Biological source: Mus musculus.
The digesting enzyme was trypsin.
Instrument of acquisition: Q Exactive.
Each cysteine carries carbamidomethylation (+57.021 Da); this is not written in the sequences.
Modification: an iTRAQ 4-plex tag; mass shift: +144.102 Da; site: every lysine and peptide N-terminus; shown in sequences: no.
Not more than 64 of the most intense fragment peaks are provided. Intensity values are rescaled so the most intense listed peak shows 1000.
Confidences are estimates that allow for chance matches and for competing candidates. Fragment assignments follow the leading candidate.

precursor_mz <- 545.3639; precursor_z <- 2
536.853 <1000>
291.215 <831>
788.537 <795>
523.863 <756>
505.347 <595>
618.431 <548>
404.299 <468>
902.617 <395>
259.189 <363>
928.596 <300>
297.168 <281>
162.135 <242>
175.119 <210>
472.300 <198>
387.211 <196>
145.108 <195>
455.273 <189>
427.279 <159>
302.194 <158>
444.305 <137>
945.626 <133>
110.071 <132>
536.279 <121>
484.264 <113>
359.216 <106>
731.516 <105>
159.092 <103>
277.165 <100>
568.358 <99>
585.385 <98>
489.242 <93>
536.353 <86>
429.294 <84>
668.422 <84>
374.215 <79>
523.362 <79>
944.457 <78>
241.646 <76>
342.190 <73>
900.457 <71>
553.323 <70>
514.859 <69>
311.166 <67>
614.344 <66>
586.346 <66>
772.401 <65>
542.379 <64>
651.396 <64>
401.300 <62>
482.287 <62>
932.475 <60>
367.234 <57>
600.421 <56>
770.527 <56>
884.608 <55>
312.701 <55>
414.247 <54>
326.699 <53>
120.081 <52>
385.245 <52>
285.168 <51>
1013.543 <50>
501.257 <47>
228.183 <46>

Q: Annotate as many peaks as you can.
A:
- y1, 291.22
- y2, 404.30
- y3, 505.35
- y4, 618.43
- y5, 731.52
- y6, 788.54
- b1, 302.19
- b2, 359.22
- b3, 472.30
- b4, 585.39
- y4-H2O, 600.42
- y6-H2O, 770.53
- b2-NH3, 342.19
- b3-NH3, 455.27
- b4-NH3, 568.36
- b5-H2O, 668.42
- a3, 444.31
- precursor-NH3 2+, 536.85
- int(GILT), 385.25
- cleaved tag, 145.11

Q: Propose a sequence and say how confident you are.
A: R[Deamidated]GILTLK 0.90

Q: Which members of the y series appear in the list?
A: y1, y2, y3, y4, y5 and y6.

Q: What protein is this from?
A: Actin, cytoplasmic 2 (Actg1, P63260), residues 62 to 68; it is shared, with other genes numbering 7.

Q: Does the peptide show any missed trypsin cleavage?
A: No site was missed.